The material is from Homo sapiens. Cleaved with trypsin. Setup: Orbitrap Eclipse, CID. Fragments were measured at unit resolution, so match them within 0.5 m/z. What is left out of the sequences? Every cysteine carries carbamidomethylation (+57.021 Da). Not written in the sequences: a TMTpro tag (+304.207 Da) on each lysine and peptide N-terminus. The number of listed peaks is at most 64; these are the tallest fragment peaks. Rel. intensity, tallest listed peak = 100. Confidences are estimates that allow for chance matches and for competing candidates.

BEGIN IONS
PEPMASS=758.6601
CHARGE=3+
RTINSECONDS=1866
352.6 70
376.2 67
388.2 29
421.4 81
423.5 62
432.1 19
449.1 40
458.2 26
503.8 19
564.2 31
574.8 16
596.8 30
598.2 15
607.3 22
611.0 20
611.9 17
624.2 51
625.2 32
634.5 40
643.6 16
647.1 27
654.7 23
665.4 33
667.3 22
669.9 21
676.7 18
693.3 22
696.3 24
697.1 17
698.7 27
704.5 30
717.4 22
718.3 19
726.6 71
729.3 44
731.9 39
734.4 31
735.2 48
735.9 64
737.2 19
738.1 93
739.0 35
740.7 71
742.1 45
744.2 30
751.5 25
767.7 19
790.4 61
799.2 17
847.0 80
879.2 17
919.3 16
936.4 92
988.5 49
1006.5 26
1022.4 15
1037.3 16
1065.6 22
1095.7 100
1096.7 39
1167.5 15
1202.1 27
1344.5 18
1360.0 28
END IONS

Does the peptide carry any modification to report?
No, none.

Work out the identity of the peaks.
ion	m/z
y4	449.1
y5 +D	564.2
y8 +DSL	879.2
y9 +G	936.4
y11 +CA	1167.5
b1 +A	376.2
b4 +PCA	704.5
b7 +AAC	1006.5
b10 2+ +TCA	669.9
b11 2+ +G	698.7
b13 2+ +DS	799.2
b17 2+	1022.4
y4-NH3	432.1
y9-NH3	919.3
b13-H2O 2+	790.4
b14-H2O 2+	847.0
b9 2+ or y12 2+	634.5

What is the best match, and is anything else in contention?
{"APCAAACTCAGDSLDCGGR": "99%"}

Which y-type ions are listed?
y4, y5, y8, y9 and y11.

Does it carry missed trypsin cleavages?
No.

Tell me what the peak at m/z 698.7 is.
Identity of m/z 698.7: b11 2+ - the first 11 residues (APCAAACTCAG), charge 2+.

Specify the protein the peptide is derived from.
Leucine-rich repeats and immunoglobulin-like domains protein 1 (LRIG1, Q96JA1), residues 39 to 57.